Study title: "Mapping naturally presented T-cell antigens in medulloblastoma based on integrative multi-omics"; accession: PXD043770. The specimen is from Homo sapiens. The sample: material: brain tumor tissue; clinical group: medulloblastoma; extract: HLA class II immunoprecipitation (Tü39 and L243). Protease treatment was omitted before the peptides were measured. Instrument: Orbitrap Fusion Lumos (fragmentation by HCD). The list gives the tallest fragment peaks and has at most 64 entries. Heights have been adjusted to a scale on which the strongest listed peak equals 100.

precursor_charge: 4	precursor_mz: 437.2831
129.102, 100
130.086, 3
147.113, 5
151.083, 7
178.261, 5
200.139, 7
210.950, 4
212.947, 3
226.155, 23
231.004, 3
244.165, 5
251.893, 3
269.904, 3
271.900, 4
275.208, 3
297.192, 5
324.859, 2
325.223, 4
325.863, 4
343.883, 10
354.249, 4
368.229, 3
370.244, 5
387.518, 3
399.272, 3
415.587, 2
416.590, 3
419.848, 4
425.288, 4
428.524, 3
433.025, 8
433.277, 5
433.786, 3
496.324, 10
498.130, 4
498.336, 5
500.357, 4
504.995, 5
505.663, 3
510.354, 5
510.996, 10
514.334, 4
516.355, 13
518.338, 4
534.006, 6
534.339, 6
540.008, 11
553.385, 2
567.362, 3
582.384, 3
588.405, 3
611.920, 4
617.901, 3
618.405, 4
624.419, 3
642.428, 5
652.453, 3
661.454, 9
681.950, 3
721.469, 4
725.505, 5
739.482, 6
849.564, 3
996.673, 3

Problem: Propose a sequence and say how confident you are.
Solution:
#1 KSPAKAKAPKPKAAKPK | 0.99

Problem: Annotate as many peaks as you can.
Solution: y(1) +K 147.113, y(2) +P 244.165, y(5) +AAK 514.334, y(6) +K 642.428, y(7) +P 739.482, y(7)(2+) 370.244, y(10)(2+) +APK 518.338, y(11)(2+) +K 582.384, y(12)(2+) +A 617.901, y(13)(2+) +K 681.950, y(15)(3+) +PA 510.996, y(16)(3+) +S 540.008, b(16)(3+) 534.006, y(1)-18 129.102, y(1)-17 130.086, y(2)-18 226.155, y(3)-18 354.249, y(4)-18 425.288, precursor-17(4+) 433.025, precursor-17(4+) M+1 433.277, b(16)(3+) M+1 534.339, y(12)(2+) M+1 618.405

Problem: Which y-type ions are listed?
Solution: y1, y2, y5, y6, y7, y10, y11, y12, y13, y15 and y16.

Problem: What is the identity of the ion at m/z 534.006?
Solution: The ion observed at m/z 534.006 is b(16)(3+). It represents the first 16 residues (KSPAKAKAPKPKAAKP), charge 3+.

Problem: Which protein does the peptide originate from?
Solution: Histone H1.3 (H1-3, P16402), residues 188 to 204.